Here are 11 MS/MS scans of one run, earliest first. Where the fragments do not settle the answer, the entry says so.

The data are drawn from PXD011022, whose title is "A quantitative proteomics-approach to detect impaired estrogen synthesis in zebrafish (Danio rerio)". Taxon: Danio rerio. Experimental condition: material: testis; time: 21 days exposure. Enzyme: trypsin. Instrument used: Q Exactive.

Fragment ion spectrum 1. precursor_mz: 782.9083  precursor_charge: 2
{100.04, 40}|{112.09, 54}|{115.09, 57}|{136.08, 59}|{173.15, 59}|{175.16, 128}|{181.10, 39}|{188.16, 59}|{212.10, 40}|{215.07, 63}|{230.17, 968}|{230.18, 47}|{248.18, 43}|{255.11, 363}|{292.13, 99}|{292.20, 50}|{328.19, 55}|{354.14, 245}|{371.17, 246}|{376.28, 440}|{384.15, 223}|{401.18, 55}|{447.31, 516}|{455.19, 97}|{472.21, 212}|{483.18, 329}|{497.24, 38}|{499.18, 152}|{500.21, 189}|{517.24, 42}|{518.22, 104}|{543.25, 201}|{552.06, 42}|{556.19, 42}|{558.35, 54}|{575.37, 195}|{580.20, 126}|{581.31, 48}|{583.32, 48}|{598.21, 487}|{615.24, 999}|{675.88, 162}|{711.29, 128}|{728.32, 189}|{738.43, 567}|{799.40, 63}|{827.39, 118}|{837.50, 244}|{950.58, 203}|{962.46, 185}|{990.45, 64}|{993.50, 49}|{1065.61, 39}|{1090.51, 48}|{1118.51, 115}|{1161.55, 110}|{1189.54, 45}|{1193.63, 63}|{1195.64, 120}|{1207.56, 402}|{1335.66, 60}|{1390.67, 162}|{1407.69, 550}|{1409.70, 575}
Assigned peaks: 100.04 b1; 112.09 immonium R-17; 136.08 immonium Y; 215.07 b2; 230.17 intact tag; 292.13 internal-YQ; 328.19 internal-DLV; 354.14 b3-17; 371.17 b3; 376.28 y1; 401.18 internal-DRE; 447.31 y2; 472.21 a4; 483.18 b4-17; 500.21 b4; 558.35 y3-17; 575.37 y3; 598.21 b5-17; 615.24 b5; 675.88 y9^2; 711.29 b6-17; 728.32 b6; 738.43 y4; 799.40 a7; 827.39 b7; 837.50 y5; 950.58 y6; 962.46 a8; 990.45 b8; 1065.61 y7; 1090.51 a9; 1118.51 b9; 1161.55 a10; 1189.54 b10
Best hit: [+42.0106]-GDREDLVYQAK[+229.1629] (0.99)
Share of listed intensity explained: 65%; Protein match: 14-3-3 protein epsilon (ywhae1, Q7ZW20)

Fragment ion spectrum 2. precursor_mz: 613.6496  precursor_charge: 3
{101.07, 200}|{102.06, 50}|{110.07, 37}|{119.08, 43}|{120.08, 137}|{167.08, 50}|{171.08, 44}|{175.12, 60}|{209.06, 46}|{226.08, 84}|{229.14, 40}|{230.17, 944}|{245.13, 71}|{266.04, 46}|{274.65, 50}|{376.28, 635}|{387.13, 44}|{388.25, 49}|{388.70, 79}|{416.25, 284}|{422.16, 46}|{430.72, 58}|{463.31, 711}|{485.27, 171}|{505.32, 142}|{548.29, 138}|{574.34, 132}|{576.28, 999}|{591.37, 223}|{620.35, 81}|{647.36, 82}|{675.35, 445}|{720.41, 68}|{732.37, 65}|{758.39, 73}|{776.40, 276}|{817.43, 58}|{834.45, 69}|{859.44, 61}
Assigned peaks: 101.07 immonium Q; 102.06 immonium E; 230.17 intact tag; 376.28 y1; 388.25 a1; 416.25 b1; 463.31 y2; 548.29 a2; 574.34 y3-17; 576.28 b2; 591.37 y3; 647.36 a3; 675.35 b3; 720.41 y4; 758.39 b4-18; 776.40 b4; 817.43 y5-17; 834.45 y5; 859.44 b5-18
Best hit: [+229.1629]-WC[+57.0215]VTTQNEQSK[+229.1629] (0.99)
Share of listed intensity explained: 80%; Protein match: Serotransferrin (tfa, B8JL43)

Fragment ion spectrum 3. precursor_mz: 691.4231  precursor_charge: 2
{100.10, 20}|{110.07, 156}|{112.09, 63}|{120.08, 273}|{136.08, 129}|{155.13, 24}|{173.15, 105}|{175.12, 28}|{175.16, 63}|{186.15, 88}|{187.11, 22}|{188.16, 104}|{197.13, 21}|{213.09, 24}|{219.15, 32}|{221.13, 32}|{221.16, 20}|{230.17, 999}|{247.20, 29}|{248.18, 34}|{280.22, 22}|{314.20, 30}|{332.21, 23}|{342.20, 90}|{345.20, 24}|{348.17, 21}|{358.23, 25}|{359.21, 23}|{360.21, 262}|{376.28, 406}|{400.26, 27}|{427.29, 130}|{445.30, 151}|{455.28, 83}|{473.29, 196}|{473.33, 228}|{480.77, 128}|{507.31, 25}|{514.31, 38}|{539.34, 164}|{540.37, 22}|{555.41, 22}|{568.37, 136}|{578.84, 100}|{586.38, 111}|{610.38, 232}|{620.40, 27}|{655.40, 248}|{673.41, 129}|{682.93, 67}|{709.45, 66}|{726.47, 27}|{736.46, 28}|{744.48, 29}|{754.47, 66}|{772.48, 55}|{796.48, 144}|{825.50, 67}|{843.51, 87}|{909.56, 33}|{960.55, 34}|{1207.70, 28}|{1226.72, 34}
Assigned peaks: 136.08 immonium Y; 187.11 internal-VS; 230.17 intact tag; 376.28 y1; 445.30 a3; 455.28 y6^2; 473.29 b3; 539.34 y2; 568.37 b4-18; 586.38 b4; 610.38 y3; 655.40 b5-18; 673.41 b5; 709.45 y4; 744.48 a6; 754.47 b6-18; 772.48 b6; 796.48 y5; 825.50 b7-18; 843.51 b7; 909.56 y6
Best hit: [+229.1629]-GVSISVAYK[+229.1629] (0.99)
Share of listed intensity explained: 58%; Protein match: FinTRIM family, member 14 (ftr14, F1QHA1)

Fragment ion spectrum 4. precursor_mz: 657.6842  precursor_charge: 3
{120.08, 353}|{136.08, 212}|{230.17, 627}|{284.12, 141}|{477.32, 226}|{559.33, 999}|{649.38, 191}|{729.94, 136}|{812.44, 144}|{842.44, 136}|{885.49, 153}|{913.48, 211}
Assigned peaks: 120.08 immonium F; 136.08 immonium Y; 230.17 intact tag; 284.12 internal-PEG; 477.32 y2; 559.33 b3; 649.38 y4; 812.44 y5; 842.44 b6; 885.49 a7; 913.48 b7
Best hit: [+229.1629]-TLDPEGAVFYGDTK[+229.1629] (0.90)
Share of listed intensity explained: 96%; Protein match: Sex hormone-binding globulin (shbg, Q64HD0)

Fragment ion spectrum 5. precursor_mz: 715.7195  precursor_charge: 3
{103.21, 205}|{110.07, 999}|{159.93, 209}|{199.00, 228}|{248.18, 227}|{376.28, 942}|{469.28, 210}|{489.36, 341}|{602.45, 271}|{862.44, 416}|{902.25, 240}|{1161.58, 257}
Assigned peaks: 110.07 immonium H; 376.28 y1; 489.36 y2; 602.45 y3; 862.44 b6; 1161.58 b9
Best hit: [+229.1629]-TISSEDVAEMHNILK[+229.1629] (0.90)
Share of listed intensity explained: 71%; Protein match: Phosphatidylinositol 5-phosphate 4-kinase type-2 alpha (pip4k2aa, B3DJ34)

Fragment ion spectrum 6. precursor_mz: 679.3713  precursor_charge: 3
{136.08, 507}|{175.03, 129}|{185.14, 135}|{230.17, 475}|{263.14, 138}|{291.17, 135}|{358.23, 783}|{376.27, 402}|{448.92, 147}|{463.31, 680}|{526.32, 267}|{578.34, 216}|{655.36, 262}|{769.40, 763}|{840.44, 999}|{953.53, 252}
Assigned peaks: 136.08 immonium Y; 230.17 intact tag; 358.23 b1; 376.27 y1; 463.31 y2; 526.32 b3; 578.34 y3; 655.36 b4; 769.40 b5; 840.44 b6; 953.53 b7
Best hit: [+229.1629]-QPAENALQYLTDSK[+229.1629] (0.99)
Share of listed intensity explained: 89%; Protein match: E1 ubiquitin-activating enzyme (uba1, A0A8M2B975)

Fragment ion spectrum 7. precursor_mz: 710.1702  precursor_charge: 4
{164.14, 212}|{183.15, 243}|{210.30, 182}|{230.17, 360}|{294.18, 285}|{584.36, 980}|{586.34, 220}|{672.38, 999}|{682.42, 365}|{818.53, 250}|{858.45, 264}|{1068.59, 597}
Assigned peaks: 230.17 intact tag; 294.18 internal-PPV; 584.36 b7^2; 672.38 y6; 682.42 b9^2; 858.45 y8; 1068.59 y10
Best hit: [+229.1629]-AK[+229.1629]PSPIDPVIPPVPLGEPPVGFR (0.60) / none of these (0.40)

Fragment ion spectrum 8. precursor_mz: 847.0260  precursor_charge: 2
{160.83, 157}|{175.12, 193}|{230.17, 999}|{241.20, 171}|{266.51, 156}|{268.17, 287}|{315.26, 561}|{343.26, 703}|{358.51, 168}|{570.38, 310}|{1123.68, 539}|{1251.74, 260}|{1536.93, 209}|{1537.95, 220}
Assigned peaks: 175.12 y1; 230.17 intact tag; 268.17 internal-PVA; 315.26 a1; 343.26 b1; 570.38 b3; 1123.68 y10; 1251.74 y11
Best hit: [+229.1629]-LVQPVALQLVLDR (0.90)
Share of listed intensity explained: 78%

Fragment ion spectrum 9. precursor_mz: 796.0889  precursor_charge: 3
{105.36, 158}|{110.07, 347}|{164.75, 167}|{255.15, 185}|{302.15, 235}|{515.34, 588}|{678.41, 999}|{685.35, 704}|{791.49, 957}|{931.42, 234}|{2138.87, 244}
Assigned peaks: 110.07 immonium H; 255.15 y2-17; 302.15 internal-PGF; 515.34 b3; 678.41 b4; 685.35 y6; 791.49 b5; 931.42 y8
Best hit: [+229.1629]-TLAYLLPGFIHMDGQPMPR (0.90)
Share of listed intensity explained: 88%; Protein match: RNA helicase (ddx43, B8A609)

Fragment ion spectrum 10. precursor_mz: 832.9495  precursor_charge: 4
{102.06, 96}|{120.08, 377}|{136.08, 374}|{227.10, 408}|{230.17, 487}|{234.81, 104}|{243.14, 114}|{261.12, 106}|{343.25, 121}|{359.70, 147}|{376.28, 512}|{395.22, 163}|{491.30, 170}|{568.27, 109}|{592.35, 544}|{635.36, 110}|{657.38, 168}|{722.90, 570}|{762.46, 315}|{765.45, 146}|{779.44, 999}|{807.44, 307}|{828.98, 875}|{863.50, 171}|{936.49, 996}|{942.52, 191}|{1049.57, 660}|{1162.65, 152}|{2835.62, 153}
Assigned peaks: 102.06 immonium E; 120.08 immonium F; 136.08 immonium Y; 227.10 internal-PE; 230.17 intact tag; 343.25 b1; 376.28 y1; 491.30 y2; 592.35 y3; 657.38 b12^2; 722.90 b13^2; 762.46 y5; 779.44 b14^2; 828.98 b15^2; 863.50 y6
Best hit: [+229.1629]-LGPSGRPPPGPAMLVPEFC[+57.0215]YLTGLTDK[+229.1629] (0.90)
Share of listed intensity explained: 64%; Protein match: Piwi-like protein 1 (piwil1, Q8UVX0)

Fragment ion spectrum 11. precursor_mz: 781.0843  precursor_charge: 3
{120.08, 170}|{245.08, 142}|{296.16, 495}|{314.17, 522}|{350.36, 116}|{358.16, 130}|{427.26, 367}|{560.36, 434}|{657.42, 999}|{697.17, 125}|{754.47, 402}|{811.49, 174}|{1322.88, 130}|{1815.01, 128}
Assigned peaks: 120.08 immonium F; 245.08 internal-DE; 296.16 b3-18; 314.17 b3; 358.16 internal-LDE; 427.26 b4; 560.36 y3; 657.42 y4; 754.47 y5; 811.49 y6
Best hit: [+42.0106]-ASLLDEILFETAGQGPPPSK[+229.1629] (0.90)
Share of listed intensity explained: 88%; Protein match: F-box only protein 36a (fbxo36a, Q0D281)